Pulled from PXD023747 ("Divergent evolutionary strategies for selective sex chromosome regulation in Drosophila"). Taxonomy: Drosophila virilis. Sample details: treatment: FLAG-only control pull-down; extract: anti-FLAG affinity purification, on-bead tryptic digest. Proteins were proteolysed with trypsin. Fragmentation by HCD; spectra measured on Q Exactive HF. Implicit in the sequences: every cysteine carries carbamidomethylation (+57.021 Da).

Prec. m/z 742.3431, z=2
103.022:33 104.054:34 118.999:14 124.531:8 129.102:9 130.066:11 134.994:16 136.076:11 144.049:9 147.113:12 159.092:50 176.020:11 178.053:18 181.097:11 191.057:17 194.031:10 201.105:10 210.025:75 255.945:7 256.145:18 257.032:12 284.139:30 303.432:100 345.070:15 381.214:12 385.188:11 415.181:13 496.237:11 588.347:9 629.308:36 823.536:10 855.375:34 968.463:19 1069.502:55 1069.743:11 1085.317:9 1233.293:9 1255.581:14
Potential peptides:
1) MPWTITEEDYAK, near certain
Mods: none
Chemical formula: C67H98N14O22S
Calculated monoisotopic mass: 1482.6701 Da
Error: +1.1 ppm
Matched intensity: 42%
Bonds covered: 7 of 11
Protein's organism: Drosophila virilis
Neutral mass: 1482.672 Da
Peak labels:
ion	m/z
imm. M	104.054
y1-H2O	129.102
imm. Y	136.076
y1	147.113
imm. W	159.092
a2	201.105
y3	381.214
int PWT	385.188
b3	415.181
y4	496.237
b5	629.308
y7	855.375
y8	968.463
y9	1069.502
y10	1255.581